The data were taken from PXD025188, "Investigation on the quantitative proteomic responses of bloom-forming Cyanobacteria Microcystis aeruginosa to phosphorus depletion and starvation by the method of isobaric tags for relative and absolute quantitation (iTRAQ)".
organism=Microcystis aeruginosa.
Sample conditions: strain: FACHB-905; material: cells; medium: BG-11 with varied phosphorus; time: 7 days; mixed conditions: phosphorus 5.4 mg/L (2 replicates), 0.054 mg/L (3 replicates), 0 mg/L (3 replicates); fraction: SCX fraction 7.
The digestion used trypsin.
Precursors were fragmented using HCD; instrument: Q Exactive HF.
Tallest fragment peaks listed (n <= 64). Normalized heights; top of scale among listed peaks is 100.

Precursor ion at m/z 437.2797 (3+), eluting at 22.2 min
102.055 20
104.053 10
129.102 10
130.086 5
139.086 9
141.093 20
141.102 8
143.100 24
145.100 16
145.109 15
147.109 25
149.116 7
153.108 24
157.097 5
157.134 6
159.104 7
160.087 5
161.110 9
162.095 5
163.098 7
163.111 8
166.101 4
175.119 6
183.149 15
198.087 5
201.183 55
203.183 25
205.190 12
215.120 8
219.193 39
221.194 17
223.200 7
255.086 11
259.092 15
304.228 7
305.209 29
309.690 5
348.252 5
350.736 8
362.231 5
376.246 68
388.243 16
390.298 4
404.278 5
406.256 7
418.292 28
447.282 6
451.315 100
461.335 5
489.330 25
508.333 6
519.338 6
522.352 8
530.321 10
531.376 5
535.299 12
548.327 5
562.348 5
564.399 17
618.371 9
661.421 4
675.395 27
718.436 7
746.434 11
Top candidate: [iTRAQ8plex]-ALEGALK[iTRAQ8plex] (60%) / [iTRAQ8plex]-ALEGAIK[iTRAQ8plex] (40%)
These differ only by I and L, which have the same mass.
Identified fragments, taking the likeliest candidate:
102.055 20 E immonium
104.053 10 ?
129.102 10 ?
130.086 5 ?
139.086 9 ?
141.093 20 ?
141.102 8 ?
143.100 24 ?
145.100 16 ?
145.109 15 ?
147.109 25 ?
149.116 7 ?
153.108 24 ?
157.097 5 ?
157.134 6 ?
159.104 7 ?
160.087 5 ?
161.110 9 ?
162.095 5 ?
163.098 7 ?
163.111 8 ?
166.101 4 ?
175.119 6 ?
183.149 15 ?
198.087 5 ?
201.183 55 ?
203.183 25 ?
205.190 12 ?
215.120 8 ?
219.193 39 ?
221.194 17 ?
223.200 7 ?
255.086 11 ?
259.092 15 ?
304.228 7 ?
305.209 29 tag ion
309.690 5 ?
348.252 5 a1
350.736 8 ?
362.231 5 ?
376.246 68 b1
388.243 16 ?
390.298 4 ?
404.278 5 ?
406.256 7 ?
418.292 28 ?
447.282 6 ?
451.315 100 y1
461.335 5 a2
489.330 25 b2
508.333 6 ?
519.338 6 ?
522.352 8 ?
530.321 10 ?
531.376 5 ?
535.299 12 ?
548.327 5 ?
562.348 5 ?
564.399 17 y2
618.371 9 b3
661.421 4 ?
675.395 27 b4
718.436 7 a5
746.434 11 b5